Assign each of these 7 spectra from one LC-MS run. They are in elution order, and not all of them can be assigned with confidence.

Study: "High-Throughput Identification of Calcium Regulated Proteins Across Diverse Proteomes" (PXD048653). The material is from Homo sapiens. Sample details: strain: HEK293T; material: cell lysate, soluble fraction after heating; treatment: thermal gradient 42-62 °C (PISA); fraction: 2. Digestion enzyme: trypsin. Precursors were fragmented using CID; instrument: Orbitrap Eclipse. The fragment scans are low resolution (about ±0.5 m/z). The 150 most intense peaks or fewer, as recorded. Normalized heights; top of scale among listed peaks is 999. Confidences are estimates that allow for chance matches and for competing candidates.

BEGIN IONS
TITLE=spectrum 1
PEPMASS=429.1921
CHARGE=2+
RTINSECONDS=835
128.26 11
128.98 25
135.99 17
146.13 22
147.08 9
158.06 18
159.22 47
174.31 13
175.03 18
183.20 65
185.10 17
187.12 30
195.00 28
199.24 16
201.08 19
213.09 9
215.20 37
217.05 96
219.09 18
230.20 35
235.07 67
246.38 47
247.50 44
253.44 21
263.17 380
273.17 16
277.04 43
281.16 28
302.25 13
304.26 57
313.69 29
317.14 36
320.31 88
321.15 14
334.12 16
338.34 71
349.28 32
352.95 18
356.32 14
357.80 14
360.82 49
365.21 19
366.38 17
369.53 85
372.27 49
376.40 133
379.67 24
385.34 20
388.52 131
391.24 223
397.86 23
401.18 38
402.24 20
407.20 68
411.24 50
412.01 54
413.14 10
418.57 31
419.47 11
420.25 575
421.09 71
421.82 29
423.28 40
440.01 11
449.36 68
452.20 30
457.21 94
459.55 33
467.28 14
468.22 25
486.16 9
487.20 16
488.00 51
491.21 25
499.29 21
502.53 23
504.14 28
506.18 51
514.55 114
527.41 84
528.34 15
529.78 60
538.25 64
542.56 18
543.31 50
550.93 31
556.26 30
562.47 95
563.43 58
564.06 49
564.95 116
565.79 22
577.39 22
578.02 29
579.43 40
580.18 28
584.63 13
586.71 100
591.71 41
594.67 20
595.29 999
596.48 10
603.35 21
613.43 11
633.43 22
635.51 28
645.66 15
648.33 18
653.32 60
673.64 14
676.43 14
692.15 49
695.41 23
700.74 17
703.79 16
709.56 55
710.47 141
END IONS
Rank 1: not identified
Precursor neutral mass: 856.370 Da

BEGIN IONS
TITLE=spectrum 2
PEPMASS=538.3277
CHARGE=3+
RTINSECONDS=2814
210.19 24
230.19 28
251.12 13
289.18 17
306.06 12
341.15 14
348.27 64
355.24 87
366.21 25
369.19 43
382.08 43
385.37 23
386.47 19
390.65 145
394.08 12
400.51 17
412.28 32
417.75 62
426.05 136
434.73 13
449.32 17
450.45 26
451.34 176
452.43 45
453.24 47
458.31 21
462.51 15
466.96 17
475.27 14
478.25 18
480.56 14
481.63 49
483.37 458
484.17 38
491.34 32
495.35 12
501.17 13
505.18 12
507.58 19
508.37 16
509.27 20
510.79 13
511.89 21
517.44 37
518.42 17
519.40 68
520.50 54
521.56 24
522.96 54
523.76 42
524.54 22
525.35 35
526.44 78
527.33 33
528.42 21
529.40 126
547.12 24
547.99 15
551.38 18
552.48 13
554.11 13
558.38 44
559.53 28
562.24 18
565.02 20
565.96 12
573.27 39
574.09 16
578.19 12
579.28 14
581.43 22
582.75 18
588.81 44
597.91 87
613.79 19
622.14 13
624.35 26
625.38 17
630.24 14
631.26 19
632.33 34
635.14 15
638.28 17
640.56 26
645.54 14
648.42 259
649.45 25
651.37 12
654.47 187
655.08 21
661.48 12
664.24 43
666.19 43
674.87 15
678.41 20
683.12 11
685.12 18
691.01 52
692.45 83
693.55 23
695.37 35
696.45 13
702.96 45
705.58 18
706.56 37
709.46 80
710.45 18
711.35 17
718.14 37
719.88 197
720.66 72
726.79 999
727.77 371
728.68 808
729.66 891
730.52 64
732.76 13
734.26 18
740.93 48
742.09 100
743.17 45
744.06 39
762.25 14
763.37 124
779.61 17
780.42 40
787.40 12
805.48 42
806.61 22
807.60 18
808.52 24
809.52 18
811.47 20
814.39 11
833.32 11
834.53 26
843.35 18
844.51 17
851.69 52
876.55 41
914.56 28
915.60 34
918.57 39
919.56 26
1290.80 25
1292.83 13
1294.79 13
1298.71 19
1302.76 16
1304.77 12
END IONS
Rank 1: (tmtpro)-K(tmtpro)LDQTIMR
Estimated probability: 95%
Modified residues: a TMTpro tag on the N-terminus and a TMTpro tag on K1; Chemical formula: C58[13C]14H127N15[15N]4O19S; Monoisotopic mass: 1611.9627 Da; Intensity explained: 17%; Bond coverage: 6 of 7; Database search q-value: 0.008; Precursor neutral mass: 1611.961 Da
Peak annotations:
y5: 648.42
y6 +D: 763.37
y7 +L: 876.55
b2^2+ +(tmtpro)-K(tmtpro)L: 426.05
b3^2+ +D: 483.37
b5^2+ +QT: 597.91
b6^2+ +I: 654.47
b7^2+ +M: 719.88
y5 iso1: 649.45

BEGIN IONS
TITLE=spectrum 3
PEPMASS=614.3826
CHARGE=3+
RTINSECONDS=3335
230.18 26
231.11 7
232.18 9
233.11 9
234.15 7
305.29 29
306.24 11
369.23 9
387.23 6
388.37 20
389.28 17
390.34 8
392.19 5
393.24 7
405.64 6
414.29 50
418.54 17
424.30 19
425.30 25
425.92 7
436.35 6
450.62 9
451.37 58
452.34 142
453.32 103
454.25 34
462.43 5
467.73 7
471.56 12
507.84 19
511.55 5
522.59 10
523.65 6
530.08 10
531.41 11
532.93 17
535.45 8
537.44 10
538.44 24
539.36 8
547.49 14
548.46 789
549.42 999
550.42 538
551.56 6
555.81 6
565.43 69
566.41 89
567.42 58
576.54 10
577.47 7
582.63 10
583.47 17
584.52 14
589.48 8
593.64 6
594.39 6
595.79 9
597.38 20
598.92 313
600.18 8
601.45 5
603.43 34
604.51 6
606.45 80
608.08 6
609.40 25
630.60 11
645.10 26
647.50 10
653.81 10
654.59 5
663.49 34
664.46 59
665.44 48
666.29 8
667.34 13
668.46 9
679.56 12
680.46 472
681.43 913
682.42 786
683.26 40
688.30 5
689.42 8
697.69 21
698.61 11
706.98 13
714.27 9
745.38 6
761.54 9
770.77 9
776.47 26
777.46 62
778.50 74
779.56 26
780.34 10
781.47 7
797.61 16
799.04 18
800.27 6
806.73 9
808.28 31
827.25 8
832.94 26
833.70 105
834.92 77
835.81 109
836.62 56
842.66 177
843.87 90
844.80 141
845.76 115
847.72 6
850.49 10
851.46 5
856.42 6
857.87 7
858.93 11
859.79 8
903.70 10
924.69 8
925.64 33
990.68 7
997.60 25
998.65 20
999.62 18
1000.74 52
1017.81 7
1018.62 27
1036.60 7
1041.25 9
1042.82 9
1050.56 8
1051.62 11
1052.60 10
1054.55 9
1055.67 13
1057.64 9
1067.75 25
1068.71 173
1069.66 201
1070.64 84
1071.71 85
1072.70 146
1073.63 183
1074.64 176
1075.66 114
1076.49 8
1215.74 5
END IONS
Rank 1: unassigned
Precursor neutral mass: 1840.126 Da

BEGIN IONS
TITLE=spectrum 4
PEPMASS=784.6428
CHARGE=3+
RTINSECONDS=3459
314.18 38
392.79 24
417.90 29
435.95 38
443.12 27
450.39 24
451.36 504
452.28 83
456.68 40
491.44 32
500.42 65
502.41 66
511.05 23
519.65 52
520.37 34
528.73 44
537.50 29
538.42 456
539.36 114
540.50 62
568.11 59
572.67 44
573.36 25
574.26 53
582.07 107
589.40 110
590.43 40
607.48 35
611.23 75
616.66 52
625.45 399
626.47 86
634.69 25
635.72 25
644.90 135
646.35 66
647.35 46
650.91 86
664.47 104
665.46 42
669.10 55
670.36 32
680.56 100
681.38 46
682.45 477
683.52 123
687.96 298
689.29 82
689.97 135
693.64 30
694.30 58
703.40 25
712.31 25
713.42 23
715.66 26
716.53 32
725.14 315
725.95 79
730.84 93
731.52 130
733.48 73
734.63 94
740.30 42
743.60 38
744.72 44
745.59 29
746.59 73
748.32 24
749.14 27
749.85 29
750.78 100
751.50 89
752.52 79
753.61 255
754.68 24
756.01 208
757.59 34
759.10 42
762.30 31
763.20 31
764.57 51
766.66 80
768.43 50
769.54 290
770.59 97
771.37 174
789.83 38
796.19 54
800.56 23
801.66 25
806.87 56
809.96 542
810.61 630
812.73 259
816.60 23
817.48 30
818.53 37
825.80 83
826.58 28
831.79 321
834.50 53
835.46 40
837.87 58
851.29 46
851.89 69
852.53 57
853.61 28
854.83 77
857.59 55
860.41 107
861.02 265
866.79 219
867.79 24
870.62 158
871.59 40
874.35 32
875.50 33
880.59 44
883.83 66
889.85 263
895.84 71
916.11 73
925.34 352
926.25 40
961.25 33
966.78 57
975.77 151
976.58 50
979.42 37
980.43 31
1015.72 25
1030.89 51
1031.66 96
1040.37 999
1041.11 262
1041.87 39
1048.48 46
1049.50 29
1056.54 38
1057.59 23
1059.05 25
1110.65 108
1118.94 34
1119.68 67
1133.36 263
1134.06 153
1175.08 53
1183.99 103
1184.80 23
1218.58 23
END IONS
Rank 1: no reliable match
Precursor neutral mass: 2350.907 Da

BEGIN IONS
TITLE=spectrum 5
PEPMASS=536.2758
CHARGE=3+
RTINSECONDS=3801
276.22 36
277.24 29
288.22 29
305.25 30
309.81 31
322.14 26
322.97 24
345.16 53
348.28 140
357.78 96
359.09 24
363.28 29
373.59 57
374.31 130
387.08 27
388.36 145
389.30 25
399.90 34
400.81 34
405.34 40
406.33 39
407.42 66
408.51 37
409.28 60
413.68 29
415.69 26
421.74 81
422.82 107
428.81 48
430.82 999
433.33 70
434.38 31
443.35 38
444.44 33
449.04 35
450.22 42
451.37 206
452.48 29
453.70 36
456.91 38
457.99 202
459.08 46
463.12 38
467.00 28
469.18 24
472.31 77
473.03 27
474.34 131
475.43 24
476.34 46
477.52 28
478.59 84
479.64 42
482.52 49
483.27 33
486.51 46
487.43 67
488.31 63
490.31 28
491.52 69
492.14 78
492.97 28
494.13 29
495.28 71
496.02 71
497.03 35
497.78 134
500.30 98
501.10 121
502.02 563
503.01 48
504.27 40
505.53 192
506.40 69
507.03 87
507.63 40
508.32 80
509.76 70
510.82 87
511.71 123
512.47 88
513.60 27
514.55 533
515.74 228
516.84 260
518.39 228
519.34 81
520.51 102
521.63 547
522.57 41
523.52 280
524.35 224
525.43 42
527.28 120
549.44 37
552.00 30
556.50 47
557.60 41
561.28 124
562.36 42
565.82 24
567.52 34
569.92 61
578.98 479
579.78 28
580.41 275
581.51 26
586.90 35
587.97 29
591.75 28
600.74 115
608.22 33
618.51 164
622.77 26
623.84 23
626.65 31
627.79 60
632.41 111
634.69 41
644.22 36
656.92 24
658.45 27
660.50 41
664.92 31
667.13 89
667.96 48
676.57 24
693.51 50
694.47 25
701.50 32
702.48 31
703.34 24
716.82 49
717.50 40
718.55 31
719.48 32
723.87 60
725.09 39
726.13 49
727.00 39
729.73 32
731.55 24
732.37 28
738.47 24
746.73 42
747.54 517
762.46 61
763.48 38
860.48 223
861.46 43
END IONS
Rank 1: (tmtpro)-QTDNPEGSWIR
Estimated probability: 85%
Not ruled out: other - 15%
Modified residues: a TMTpro tag on the N-terminus; Chemical formula: C63[13C]7H108N18[15N]2O23; Monoisotopic mass: 1605.8072 Da; Intensity explained: 25%; Bond coverage: 7 of 10; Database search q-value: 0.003; Precursor neutral mass: 1605.806 Da
Peak annotations:
y2 +IR: 288.22
y3 +W: 474.34
y4 +S: 561.28
y5 +G: 618.51
y6 +E: 747.54
y6^2+: 374.31
y7^2+ +P: 422.82
b1 +(tmtpro)-Q: 433.33
b5: 860.48
b5^2+: 430.82
y10-H2O^2+: 578.98
b3-NH3: 632.41
y3 iso1: 475.43
y4 iso1: 562.36
b5 iso1: 861.46

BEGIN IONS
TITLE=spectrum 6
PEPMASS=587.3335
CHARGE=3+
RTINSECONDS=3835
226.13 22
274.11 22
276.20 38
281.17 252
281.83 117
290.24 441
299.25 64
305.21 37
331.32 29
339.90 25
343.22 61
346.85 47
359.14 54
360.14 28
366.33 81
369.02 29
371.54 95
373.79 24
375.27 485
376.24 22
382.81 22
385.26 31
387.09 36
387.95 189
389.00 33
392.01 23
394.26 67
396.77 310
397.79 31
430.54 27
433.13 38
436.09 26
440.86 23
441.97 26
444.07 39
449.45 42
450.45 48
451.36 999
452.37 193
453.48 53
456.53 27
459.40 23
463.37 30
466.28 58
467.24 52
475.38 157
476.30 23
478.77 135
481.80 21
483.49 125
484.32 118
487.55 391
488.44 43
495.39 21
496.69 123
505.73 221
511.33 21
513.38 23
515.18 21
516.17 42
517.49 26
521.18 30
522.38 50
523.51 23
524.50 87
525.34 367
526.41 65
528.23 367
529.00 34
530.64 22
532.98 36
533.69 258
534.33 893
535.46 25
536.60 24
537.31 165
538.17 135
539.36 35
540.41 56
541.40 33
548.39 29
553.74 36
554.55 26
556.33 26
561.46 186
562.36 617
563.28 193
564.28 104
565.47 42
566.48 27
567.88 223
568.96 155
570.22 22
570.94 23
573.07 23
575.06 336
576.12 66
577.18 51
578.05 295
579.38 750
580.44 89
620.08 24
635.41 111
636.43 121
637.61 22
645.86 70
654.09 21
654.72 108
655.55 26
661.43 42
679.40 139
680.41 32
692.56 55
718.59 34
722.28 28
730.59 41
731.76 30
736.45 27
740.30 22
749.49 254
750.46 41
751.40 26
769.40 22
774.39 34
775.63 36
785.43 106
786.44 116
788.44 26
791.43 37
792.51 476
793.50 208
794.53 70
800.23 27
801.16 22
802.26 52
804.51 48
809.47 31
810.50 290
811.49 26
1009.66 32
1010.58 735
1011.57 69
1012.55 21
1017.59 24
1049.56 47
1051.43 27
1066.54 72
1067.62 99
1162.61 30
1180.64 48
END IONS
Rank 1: unknown
Precursor neutral mass: 1758.979 Da

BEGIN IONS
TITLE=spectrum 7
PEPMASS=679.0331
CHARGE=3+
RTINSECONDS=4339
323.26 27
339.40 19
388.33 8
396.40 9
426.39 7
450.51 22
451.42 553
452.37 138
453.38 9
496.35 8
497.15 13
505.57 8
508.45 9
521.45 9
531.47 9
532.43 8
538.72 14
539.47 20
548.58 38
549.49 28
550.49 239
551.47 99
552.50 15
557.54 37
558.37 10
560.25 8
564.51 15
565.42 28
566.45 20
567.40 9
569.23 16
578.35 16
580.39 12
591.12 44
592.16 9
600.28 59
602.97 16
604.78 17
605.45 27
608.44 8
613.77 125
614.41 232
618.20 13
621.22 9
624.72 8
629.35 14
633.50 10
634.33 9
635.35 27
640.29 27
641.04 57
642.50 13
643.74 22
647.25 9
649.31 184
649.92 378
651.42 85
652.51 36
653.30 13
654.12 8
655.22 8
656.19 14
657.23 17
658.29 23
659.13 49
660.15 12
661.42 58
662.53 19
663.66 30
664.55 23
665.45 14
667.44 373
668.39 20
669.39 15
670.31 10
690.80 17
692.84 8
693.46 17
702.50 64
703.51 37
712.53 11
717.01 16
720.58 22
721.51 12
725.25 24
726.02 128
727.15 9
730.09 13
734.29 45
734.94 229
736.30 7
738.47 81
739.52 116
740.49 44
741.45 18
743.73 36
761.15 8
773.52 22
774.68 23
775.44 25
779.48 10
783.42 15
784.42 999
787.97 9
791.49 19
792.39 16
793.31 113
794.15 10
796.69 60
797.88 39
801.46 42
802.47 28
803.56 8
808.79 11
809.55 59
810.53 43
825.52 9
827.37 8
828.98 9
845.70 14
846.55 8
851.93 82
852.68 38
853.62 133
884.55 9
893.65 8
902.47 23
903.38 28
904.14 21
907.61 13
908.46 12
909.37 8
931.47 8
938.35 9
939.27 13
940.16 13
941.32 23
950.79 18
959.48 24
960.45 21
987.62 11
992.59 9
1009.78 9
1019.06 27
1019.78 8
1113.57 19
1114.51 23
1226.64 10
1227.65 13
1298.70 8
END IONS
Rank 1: not identified
Precursor neutral mass: 2034.077 Da